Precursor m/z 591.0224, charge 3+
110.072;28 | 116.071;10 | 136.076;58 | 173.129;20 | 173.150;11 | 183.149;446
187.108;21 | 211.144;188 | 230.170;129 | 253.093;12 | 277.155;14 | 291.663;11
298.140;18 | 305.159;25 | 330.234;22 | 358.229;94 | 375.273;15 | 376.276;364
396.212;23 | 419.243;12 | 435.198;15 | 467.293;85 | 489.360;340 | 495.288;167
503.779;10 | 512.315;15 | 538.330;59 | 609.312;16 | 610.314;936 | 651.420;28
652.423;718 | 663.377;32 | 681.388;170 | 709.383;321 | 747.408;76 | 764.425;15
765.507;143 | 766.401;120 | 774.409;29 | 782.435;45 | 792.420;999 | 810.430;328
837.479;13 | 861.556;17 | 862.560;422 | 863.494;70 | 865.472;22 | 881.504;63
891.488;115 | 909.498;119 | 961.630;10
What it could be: {"(tmt)-QHDVTVPIYLK(tmt)": "99%"}
Calculated mass: 1770.0446 Da
Precursor mass error: +0.5 ppm
Intensity explained: 90%
Bond coverage: 10 of 10
Order not shown by the fragments: none
Assignments: [(110.072, "immonium H"), (136.076, "immonium Y"), (183.149, "internal PI-CO"), (211.144, "internal PI"), (230.170, "cleaved tag"), (253.093, "internal HD"), (277.155, "internal IY"), (330.234, "a1"), (358.229, "b1"), (376.276, "y1"), (467.293, "a2"), (489.360, "y2"), (495.288, "b2"), (503.779, "b7++"), (610.314, "b3"), (652.423, "y3"), (681.388, "a4"), (709.383, "b4"), (765.507, "y4"), (782.435, "a5"), (792.420, "b5-H2O"), (810.430, "b5"), (862.560, "y5"), (881.504, "a6"), (891.488, "b6-H2O"), (909.498, "b6"), (961.630, "y6")]

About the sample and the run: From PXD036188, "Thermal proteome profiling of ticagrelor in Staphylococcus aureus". The sample was sourced from Staphylococcus aureus. Sample conditions: tmt mix: ticagrelor doses and temperatures (2D thermal proteome profiling). Digestion protease: trypsin. The instrument was Q Exactive.